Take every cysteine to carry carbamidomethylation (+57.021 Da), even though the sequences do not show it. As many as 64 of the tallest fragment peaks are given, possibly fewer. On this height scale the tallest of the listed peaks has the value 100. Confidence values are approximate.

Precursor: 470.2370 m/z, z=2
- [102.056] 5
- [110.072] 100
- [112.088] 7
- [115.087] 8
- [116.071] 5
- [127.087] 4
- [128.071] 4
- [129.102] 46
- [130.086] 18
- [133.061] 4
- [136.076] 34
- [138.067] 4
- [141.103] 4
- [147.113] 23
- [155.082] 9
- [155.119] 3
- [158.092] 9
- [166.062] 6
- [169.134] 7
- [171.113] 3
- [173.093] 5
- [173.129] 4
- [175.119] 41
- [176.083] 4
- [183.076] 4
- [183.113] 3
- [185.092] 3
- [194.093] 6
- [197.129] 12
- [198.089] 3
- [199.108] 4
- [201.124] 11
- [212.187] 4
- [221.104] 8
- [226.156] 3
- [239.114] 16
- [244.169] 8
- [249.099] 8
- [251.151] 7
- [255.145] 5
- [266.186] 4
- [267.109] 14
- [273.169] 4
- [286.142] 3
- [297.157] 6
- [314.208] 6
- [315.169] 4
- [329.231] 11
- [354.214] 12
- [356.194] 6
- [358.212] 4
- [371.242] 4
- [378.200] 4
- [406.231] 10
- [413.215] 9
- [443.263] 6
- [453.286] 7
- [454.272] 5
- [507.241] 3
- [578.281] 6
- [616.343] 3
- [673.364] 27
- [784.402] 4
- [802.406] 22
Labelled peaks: 102.056 (imm(E)), 110.072 (imm(H)), 112.088 (imm(R-NH3)), 158.092 (y1-NH3), 175.119 (y1), 239.114 (a2), 249.099 (b2-H2O), 267.109 (b2), 356.194 (y3-NH3), 413.215 (y4-NH3), 616.343 (y6), 673.364 (y7), 784.402 (y8-H2O), 802.406 (y8)
ID: HEGSVGPTR
ID confidence: 80%
Also possible: HEGALQER (prob. 15%)

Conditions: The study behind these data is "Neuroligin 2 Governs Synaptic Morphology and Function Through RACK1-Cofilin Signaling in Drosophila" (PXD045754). Sample source (organism): Drosophila melanogaster. Sample details: extract: affinity pull-down. Protein digestion was performed with trypsin. Fragmentation: HCD; instrument: Q Exactive.